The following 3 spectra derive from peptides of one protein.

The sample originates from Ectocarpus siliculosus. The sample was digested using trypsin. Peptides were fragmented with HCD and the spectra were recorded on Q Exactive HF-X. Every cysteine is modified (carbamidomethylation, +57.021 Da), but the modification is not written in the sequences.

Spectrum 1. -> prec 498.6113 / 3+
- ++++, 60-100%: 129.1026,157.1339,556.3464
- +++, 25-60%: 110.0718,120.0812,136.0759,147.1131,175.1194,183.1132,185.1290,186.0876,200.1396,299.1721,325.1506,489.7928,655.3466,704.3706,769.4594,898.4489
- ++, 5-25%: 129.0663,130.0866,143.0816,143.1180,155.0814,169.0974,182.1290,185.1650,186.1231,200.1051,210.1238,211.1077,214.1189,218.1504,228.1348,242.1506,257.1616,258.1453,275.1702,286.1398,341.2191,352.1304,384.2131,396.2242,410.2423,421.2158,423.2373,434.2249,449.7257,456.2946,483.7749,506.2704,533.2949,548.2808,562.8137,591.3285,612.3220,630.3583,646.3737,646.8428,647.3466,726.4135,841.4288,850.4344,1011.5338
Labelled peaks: 175.1194 -> y1 | 548.2808 -> y5 | 647.3466 -> y6 | 704.3706 -> y7 | 841.4288 -> y8 | 421.2158 -> y8^2+ | 898.4489 -> y9 | 449.7257 -> y9^2+ | 1011.5338 -> y10 | 506.2704 -> y10^2+ | 562.8137 -> y11^2+ | 655.3466 -> y13^2+ | 185.1290 -> b2 | 242.1506 -> b3 | 646.8428 -> y13-NH3^2+ | 157.1339 -> a2 | 228.1348 -> int GVA | 299.1721 -> int LGQ | 110.0718 -> H immonium
Suggested sequence: ALGQIIGHGVANSTR
Est. probability: 99%
Also possible: none found
Likely also present: FGM[+15.9949]LVTDAK (2+, m/z 499.25): 147.1131 -> y1 | 218.1504 -> y2 | 352.1304 -> b3 | 434.2249 -> y4 | 533.2949 -> y5 | 646.3737 -> y6 | 850.4344 -> y8

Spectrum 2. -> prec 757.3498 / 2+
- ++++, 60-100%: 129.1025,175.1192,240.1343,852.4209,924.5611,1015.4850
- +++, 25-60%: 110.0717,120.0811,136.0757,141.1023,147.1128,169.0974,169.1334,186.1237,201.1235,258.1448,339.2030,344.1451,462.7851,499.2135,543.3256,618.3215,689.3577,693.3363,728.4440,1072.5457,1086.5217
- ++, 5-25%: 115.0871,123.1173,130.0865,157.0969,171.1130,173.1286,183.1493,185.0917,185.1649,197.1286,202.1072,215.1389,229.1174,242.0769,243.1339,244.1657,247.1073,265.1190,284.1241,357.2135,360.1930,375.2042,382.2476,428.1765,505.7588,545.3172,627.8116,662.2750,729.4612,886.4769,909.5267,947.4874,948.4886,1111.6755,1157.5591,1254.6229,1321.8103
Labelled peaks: 175.1192 -> y1 | 618.3215 -> y5 | 689.3577 -> y6 | 852.4209 -> y7 | 1015.4850 -> y8 | 1086.5217 -> y9 | 1157.5591 -> y10 | 1254.6229 -> y11 | 627.8116 -> y11^2+ | 428.1765 -> b5 | 499.2135 -> b6 | 662.2750 -> b7 | 242.0769 -> b3-H2O | 240.1343 -> int PAA | 284.1241 -> int DPA | 136.0757 -> Y immonium
Suggested sequence: GSDPAAYYASQLDR
Est. probability: 99%
Also possible: none found
Likely also present: GVTVIDM[+15.9949]KSPISVPVGKPTLGR (3+, m/z 756.43): 157.0969 -> b2 | 258.1448 -> b3 | 357.2135 -> b4 | 543.3256 -> y5 | 728.4440 -> y7 | 924.5611 -> y9 | 947.4874 -> b9

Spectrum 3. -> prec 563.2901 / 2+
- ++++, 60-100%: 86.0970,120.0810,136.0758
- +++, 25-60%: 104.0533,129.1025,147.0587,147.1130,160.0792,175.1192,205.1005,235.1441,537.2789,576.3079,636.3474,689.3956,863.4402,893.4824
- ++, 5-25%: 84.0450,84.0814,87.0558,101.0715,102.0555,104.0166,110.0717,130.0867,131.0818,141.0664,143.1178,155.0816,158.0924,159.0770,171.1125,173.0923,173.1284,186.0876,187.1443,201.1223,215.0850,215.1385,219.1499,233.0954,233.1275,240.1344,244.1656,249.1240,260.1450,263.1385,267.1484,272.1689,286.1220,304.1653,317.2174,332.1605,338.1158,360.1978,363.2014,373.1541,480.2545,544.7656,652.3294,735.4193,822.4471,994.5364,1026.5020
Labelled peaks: 175.1192 -> y1 | 480.2545 -> y4 | 537.2789 -> y5 | 636.3474 -> y6 | 735.4193 -> y7 | 822.4471 -> y8 | 893.4824 -> y9 | 994.5364 -> y10 | 233.0954 -> b2 | 158.0924 -> y1-NH3 | 215.0850 -> b2-H2O | 286.1220 -> b3-H2O | 373.1541 -> b4-H2O | 205.1005 -> a2 | 104.0533 -> M immonium | 136.0758 -> Y immonium
Suggested sequence: MTASVVGAYAR
Est. probability: 99%
Also possible: none found

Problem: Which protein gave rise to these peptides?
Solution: Acyl-coenzyme A dehydrogenase (Esi_0182_0007, D8LGX1).

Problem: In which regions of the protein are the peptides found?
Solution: MTASVVGAYAR (357-367), ALGQIIGHGVANSTR (508-522), GSDPAAYYASQLDR (535-548).

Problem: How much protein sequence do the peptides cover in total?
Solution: covered=40; length=776 residues; coverage=5%